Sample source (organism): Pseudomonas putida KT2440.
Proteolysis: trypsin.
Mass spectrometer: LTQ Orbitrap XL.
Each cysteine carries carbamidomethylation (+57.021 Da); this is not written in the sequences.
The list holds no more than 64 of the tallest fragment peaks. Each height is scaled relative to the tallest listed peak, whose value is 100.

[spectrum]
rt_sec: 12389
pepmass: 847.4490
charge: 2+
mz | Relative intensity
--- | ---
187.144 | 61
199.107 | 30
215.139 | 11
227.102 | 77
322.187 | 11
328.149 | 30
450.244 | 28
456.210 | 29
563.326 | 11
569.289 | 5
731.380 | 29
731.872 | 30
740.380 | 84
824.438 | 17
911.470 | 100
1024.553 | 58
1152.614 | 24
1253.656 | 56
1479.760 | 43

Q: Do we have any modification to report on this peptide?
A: No.

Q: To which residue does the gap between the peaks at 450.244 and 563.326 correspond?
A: Difference 113.082, in line with leucine or isoleucine (L/I) (residue mass 113.084).

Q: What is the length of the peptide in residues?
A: 14 residues long.

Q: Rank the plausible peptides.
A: TLPETQLSNFIQFR
Assignment confidence: confident

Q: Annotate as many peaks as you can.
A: 322.187 is y2, 450.244 is y3, 563.326 is y4, 824.438 is y6, 911.470 is y7, 1024.553 is y8, 1152.614 is y9, 1253.656 is y10, 1479.760 is y12, 740.380 is y12^2, 215.139 is b2, 731.380 is y12-H2O^2, 731.872 is y12-NH3^2, 187.144 is a2, 199.107 is internal-PE-CO, 227.102 is internal-PE, 328.149 is internal-PET, 456.210 is internal-PETQ, 569.289 is internal-PETQL

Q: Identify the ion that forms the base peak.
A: You are looking at y7 at m/z 911.470, which corresponds to the last 7 residues (SNFIQFR), charge 1+.

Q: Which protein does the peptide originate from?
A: RNA polymerase-associated protein RapA (rapA, Q88NR0), residues 96 to 109.

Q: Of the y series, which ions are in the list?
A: y2, y3, y4, y6, y7, y8, y9, y10 and y12.

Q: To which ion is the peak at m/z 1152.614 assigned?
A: m/z 1152.614, ion y9, the last 9 residues (QLSNFIQFR), charge 1+.